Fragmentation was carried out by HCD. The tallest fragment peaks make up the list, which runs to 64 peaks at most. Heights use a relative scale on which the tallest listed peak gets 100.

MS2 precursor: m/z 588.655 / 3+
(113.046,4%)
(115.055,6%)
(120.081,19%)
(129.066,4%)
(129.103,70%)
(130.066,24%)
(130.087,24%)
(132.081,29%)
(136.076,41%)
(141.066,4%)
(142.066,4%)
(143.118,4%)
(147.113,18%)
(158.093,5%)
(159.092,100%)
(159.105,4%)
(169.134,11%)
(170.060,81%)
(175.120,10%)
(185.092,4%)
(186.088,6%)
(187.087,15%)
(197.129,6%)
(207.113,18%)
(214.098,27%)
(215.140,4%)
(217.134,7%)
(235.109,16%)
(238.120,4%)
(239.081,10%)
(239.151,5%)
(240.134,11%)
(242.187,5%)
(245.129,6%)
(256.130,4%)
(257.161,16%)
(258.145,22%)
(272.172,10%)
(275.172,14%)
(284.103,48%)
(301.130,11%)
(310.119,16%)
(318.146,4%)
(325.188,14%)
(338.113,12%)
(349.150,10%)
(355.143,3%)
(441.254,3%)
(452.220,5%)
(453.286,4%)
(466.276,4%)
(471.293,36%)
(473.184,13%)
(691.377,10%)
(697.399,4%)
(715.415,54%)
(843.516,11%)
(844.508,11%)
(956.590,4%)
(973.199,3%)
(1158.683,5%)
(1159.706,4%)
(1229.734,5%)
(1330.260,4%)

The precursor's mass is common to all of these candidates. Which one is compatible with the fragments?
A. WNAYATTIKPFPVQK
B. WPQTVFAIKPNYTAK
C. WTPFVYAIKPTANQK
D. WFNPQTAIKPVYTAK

Option A. The number of matched b and y ions is 9 for A, 1 for B, 2 for C and 1 for D.

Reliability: high, 99%
Annotation:
imm F 120.081
y1-H2O 129.103
y1-NH3 130.087
imm Y 136.076
y1 147.113
NA-CO internal 158.093
imm W 159.092
PV-CO internal 169.134
NA internal 186.088
PV internal 197.129
AY-CO internal 207.113
TI internal 215.140
PF-CO internal 217.134
AY internal 235.109
IK internal 242.187
PF internal 245.129
y2-H2O 257.161
y2-NH3 258.145
y2 275.172
b2-NH3 284.103
b2 301.130
PVQ internal 325.188
NAY internal 349.150
b3-NH3 355.143
PFPV internal 441.254
y4-H2O 453.286
y4 471.293
y6 715.415
y7 843.516
y8 956.590
y10 1158.683
y11 1229.734